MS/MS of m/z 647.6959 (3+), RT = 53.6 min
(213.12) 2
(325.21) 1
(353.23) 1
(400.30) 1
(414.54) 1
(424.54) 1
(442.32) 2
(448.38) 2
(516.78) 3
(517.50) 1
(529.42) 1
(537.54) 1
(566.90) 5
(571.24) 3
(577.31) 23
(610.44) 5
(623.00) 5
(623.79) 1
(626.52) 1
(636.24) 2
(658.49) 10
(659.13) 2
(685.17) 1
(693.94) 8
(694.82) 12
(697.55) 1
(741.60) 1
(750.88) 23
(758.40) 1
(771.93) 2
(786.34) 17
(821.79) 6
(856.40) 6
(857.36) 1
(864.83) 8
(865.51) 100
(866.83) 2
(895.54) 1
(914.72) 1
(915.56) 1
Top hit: LVSAALAALVHHTQEPARG
Assignment confidence: 0.99
PTMs: none
Formula: C85H141N27O25
Calculated monoisotopic mass: 1940.0592 Da
Mass error: +3.4 ppm
Explained intensity: 37%
Bond coverage: 7 of 18
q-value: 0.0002
Marked peaks: y(17)+++ (577.31), y(14)++ (750.88), y(15)++ (786.34), y(12)++ (658.49), y(13)++ (693.94), y(17)++ (864.83), y(16)++ (821.79), y(9)++ (516.78), b(2)+ (213.12), b(5)+ (442.32)

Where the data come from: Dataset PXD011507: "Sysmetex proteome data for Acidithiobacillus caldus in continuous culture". The biological material was derived from Acidithiobacillus caldus. Reference proteome of the acidophilic sulfur-oxidising bacterium Acidithiobacillus caldus grown axenically in continuous culture, part of a biomining project studying planktonic and biofilm cells of single and mixed acidophile cultures on chalcopyrite. Enzymatic digestion was performed using trypsin. How were the spectra acquired? On LTQ Orbitrap Elite, using CID. Fragments were measured at unit resolution, so match them within 0.5 m/z.